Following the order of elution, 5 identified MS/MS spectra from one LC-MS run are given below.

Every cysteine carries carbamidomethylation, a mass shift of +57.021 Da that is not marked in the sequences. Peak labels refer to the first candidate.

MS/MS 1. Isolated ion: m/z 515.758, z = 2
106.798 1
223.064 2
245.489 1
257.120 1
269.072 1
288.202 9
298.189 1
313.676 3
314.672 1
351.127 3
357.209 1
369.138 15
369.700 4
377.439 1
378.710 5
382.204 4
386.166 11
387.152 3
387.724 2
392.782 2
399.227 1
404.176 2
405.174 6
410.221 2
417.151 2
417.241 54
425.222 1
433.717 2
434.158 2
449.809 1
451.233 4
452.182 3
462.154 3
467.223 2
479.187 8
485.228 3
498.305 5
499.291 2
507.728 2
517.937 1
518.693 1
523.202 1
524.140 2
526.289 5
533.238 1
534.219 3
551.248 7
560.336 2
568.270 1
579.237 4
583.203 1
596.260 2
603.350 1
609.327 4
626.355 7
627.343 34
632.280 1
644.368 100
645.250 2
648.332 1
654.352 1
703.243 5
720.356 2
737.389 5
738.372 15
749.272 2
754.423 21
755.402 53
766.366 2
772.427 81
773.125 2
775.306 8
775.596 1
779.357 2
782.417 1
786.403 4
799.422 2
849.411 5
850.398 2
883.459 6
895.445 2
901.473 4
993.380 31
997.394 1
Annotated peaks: {"288.202": "y2 +IR", "417.241": "y3 +E", "644.368": "y5 +QV", "772.427": "y6 +Q", "901.473": "y7 +E", "451.233": "y7²⁺", "387.152": "b3 +EEQ", "399.227": "y3-H2O", "498.305": "y4-H2O", "499.291": "y4-NH3", "626.355": "y5-H2O", "627.343": "y5-NH3", "754.423": "y6-H2O", "755.402": "y6-NH3", "883.459": "y7-H2O", "369.138": "b3-H2O", "596.260": "b5-H2O", "386.166": "internal-EQQ"}
Peptide call: EEQQVEIR
Estimated probability: 98%
Monoisotopic mass: 1029.5091 Da
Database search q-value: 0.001

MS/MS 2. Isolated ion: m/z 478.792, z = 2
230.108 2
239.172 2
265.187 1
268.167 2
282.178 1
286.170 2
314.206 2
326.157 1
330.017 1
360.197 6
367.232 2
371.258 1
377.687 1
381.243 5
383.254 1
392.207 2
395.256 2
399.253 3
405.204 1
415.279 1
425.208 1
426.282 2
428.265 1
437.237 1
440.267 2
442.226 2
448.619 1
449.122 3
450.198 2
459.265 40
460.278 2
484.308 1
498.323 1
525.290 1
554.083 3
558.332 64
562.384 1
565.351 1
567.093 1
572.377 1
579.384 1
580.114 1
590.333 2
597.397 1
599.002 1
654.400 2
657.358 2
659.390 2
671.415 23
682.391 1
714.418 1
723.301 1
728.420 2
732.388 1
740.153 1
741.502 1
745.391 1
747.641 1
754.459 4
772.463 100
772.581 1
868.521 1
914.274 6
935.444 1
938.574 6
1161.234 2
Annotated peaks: {"360.197": "y4", "459.265": "y5 +V", "558.332": "y6 +V", "671.415": "y7 +I", "772.463": "y8 +T", "399.253": "b4", "498.323": "b5 +V", "597.397": "b6 +V", "754.459": "y8-H2O", "868.521": "y9-NH3", "268.167": "b3-H2O", "381.243": "b4-H2O", "579.384": "b6-H2O", "314.206": "internal-TIV"}
Peptide call: AITIVVGGAR
Estimated probability: 99%
Monoisotopic mass: 955.5815 Da
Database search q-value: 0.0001

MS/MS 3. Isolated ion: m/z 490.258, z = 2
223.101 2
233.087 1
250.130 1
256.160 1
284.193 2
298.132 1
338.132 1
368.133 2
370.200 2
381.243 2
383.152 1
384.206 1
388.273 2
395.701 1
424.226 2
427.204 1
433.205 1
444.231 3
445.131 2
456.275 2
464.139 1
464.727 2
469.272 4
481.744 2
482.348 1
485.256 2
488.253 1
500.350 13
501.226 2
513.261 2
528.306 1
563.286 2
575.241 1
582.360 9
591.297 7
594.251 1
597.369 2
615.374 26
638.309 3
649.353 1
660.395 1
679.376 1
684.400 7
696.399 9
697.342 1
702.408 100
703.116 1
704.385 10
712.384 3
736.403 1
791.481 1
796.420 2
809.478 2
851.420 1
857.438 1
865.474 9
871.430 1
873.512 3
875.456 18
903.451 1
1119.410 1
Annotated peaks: {"500.350": "y4", "615.374": "y5 +D", "702.408": "y6 +S", "865.474": "y7 +Y", "482.348": "y4-H2O", "597.369": "y5-H2O", "684.400": "y6-H2O", "575.241": "b5-H2O", "481.744": "prec-NH3²⁺"}
Peptide call: NYSDLLVR
Estimated probability: 99%
Monoisotopic mass: 978.5134 Da
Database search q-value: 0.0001

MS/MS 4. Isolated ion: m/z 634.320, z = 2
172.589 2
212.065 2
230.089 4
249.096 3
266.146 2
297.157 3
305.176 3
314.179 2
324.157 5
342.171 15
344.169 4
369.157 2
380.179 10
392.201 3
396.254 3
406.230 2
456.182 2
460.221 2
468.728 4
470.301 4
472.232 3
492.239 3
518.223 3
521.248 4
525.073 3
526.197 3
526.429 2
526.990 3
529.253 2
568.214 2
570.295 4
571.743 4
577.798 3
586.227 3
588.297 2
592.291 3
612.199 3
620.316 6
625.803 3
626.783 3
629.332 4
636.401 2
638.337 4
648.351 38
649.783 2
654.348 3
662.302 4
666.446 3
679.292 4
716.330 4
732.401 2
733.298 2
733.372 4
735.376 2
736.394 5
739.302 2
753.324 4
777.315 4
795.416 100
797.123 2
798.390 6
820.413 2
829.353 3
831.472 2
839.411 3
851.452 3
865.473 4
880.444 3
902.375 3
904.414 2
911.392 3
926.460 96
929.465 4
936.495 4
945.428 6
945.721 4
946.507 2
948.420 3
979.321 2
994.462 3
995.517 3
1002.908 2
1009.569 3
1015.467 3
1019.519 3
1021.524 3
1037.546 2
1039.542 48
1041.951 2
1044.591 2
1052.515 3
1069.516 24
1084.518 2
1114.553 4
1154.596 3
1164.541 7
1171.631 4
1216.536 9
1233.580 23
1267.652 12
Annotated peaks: {"305.176": "y3 +SAK", "406.230": "y4 +T", "648.351": "y6 +IE", "795.416": "y7 +F", "926.460": "y8 +M", "1039.542": "y9 +L", "342.171": "b3 +NNL", "733.372": "b6 +MFI", "1021.524": "y9-H2O", "212.065": "b2-NH3", "456.182": "b4-NH3", "716.330": "b6-NH3", "945.428": "b8-H2O", "314.179": "a3", "625.803": "prec-NH3²⁺"}
Peptide call: NNLMFIETSAK
Estimated probability: 99%
Monoisotopic mass: 1266.6278 Da
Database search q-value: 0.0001

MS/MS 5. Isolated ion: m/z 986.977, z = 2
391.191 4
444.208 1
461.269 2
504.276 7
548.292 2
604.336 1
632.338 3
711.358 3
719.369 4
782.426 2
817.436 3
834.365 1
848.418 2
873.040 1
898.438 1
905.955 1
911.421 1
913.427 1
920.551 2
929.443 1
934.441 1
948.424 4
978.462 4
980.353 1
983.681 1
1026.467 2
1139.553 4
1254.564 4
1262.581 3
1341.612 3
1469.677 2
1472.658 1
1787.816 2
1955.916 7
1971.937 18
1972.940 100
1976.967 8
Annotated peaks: {"461.269": "y4", "548.292": "y5 +S", "711.358": "y6 +Y", "1026.467": "y9 +EDA", "1139.553": "y10 +L", "1254.564": "y11 +D", "1341.612": "y12 +S", "1469.677": "y13 +Q", "848.418": "y15²⁺ +II", "391.191": "b3 +YNI", "504.276": "b4 +I", "632.338": "b5 +Q", "719.369": "b6 +S", "1262.581": "b11", "978.462": "prec-NH3²⁺", "1972.940": "prec", "444.208": "internal-IQSD"}
Peptide call: YNIIQSDLEDAYSSQVK
Estimated probability: 99%
Monoisotopic mass: 1971.9426 Da
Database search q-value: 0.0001

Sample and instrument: In terms of species, the sample is from Periconia digitata. The protease here was trypsin. Acquisition instrument: timsTOF Pro.